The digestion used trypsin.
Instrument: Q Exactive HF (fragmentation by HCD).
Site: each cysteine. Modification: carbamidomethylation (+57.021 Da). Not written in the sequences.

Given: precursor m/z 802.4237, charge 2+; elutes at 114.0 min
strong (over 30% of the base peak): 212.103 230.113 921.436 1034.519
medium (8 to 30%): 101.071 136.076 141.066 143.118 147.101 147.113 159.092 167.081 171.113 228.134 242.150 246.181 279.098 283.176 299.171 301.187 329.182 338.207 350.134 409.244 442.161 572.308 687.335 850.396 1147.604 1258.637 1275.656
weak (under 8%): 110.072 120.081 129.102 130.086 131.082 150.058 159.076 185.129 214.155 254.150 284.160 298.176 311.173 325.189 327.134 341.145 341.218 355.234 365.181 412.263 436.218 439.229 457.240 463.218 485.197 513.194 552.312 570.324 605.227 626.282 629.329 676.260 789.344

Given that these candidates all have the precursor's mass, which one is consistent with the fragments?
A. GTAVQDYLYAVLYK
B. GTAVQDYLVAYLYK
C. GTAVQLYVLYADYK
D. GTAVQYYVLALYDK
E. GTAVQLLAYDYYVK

E
Matched b and y ions per candidate: 7 for A, 7 for B, 9 for C, 7 for D and 15 for E.

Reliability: 99%
Ions assigned: 101.07 is imm(Q), 129.10 is y1-H2O, 130.09 is y1-NH3, 131.08 is a2, 136.08 is imm(Y), 141.07 is b2-H2O, 143.12 is int AV-CO, 147.11 is y1, 159.08 is b2, 171.11 is int AV, 185.13 is int LA, 212.10 is b3-H2O, 214.16 is int QL-CO, 228.13 is int VQ, 230.11 is b3, 242.15 is int QL, 246.18 is y2, 279.10 is int YD, 299.17 is int AVQ, 301.19 is a4, 311.17 is b4-H2O, 327.13 is int YY, 329.18 is b4, 341.22 is int VQL, 350.13 is int AYD, 355.23 is int QLL, 409.24 is y3, 439.23 is b5-H2O, 442.16 is int YDY, 457.24 is b5, 463.22 is int LAYD, 513.19 is int AYDY, 552.31 is b6-H2O, 570.32 is b6, 572.31 is y4, 605.23 is int YDYY, 629.33 is y10-H2O++, 687.34 is y5, 850.40 is y6, 921.44 is y7, 1034.52 is y8, 1147.60 is y9, 1258.64 is y10-NH3, 1275.66 is y10